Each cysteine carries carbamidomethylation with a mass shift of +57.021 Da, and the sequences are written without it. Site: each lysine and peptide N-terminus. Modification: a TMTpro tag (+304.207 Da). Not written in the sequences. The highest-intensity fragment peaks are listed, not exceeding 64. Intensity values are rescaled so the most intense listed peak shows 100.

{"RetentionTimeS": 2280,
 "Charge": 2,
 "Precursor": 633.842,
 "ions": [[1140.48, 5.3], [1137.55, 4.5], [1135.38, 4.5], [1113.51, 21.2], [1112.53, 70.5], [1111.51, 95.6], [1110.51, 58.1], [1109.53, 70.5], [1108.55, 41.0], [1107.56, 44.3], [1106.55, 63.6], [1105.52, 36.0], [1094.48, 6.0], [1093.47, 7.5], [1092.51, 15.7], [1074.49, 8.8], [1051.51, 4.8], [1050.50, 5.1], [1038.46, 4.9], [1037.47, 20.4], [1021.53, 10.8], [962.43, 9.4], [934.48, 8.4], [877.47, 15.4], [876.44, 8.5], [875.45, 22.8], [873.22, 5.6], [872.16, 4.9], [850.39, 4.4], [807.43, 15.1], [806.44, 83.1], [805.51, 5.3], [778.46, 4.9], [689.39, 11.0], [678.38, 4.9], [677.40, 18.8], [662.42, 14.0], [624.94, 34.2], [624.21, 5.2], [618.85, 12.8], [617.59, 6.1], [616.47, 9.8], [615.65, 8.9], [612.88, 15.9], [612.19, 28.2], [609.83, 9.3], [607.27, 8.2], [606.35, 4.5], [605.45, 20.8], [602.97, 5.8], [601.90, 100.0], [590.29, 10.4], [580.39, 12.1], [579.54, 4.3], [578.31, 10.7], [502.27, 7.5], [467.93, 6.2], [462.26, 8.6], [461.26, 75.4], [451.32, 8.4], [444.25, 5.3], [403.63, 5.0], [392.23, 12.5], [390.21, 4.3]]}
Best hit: SWVEAGSAR
Confidence: 0.99
Other contenders: none close
Molecular formula: C49[13C]7H88N14[15N]2O17
Calculated monoisotopic mass: 1265.6689 Da
Intensity explained: 31%
Backbone bonds with an ion: 8 of 8
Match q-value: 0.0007
Organism: Homo sapiens
Neutral mass: 1265.669 Da
Residues the ladder does not order: none
Ion assignments:
y4: 390.21
y5: 461.26
y6: 590.29
y7: 689.39
y8: 875.45
b1: 392.23
b2: 578.31
b3: 677.40
b4: 806.44
b5: 877.47
b6: 934.48
b7: 1021.53
b8: 1092.51
y5-NH3: 444.25
b8-H2O: 1074.49
a4: 778.46
precursor-H2O++: 624.94
y5 13C: 462.26
b3 13C: 678.38
b4 13C: 807.43
y8 13C: 876.44
b8 13C: 1093.47

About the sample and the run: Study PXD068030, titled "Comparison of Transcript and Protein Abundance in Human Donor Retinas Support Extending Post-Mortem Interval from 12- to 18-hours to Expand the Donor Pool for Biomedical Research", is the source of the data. The sample was sourced from Homo sapiens. Experimental condition: material: retina (macular punch inferior to fovea); mixed in multiplex: post-mortem interval 12 h and 18 h, 7 donors; fraction: high pH fraction 22% acetonitrile. Peptides were produced with trypsin as the protease. Acquired on Orbitrap Eclipse with CID. Fragment masses are of low resolution, good to about 0.5 m/z.